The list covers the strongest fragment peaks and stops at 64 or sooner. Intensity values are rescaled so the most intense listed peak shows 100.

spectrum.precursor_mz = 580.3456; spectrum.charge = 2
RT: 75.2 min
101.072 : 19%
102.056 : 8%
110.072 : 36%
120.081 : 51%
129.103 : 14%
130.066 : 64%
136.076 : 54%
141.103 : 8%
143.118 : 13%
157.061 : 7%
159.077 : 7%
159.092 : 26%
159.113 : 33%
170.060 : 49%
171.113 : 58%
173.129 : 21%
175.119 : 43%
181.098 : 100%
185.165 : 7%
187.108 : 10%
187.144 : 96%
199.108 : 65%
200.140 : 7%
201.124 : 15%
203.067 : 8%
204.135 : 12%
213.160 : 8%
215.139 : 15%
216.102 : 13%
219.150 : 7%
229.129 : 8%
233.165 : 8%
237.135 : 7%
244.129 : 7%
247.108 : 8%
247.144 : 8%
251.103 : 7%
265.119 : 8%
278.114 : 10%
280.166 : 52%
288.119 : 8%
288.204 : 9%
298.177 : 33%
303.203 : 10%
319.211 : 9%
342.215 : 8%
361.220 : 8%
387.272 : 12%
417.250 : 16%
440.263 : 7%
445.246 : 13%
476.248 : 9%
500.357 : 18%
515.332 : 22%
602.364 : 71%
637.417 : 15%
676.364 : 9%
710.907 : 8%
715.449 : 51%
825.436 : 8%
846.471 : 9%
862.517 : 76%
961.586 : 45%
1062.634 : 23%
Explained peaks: 120.08 imm. F, 171.11 a2+, 173.13 internal-TV-CO, 175.12 y1+, 181.10 b2-H2O+, 185.17 internal-VI-CO, 199.11 b2+, 201.12 internal-TV, 213.16 internal-VI, 219.15 internal-VF-CO, 229.13 y2-NH3+, 244.13 internal-SGV, 247.14 internal-VF, 280.17 b3-H2O+, 298.18 b3+, 342.22 y3-NH3+, 417.25 a4+, 445.25 b4+, 515.33 y5+, 602.36 y6+, 715.45 y7+, 862.52 y8+, 961.59 y9+, 1062.63 y10+
Peptide: PTVFISGVIAR, probability 0.99
Modified residues: none
Molecular formula: C54H90N14O14
Monoisotopic mass: 1158.6761 Da
Error: +0.5 ppm
Intensity explained: 54%
Bonds covered: 7 of 10
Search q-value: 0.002
Protein: Death-associated protein 1 (DAP, P51397)
Protein positions: 55-65
Order not shown by the fragments: G7-A10

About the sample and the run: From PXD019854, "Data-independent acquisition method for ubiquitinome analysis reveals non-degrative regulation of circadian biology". Sample species: Homo sapiens. Sample details: strain: U2OS; material: cells; treatment: MG132 (proteasome inhibitor); dose: 10 µM; time: 4 h; medium: DMEM with 10% fetal bovine serum; extract: diGly (K-ε-GG) antibody enrichment; fraction: pool P2. Enzyme: trypsin. Fragment spectra were generated by HCD and measured on Q Exactive.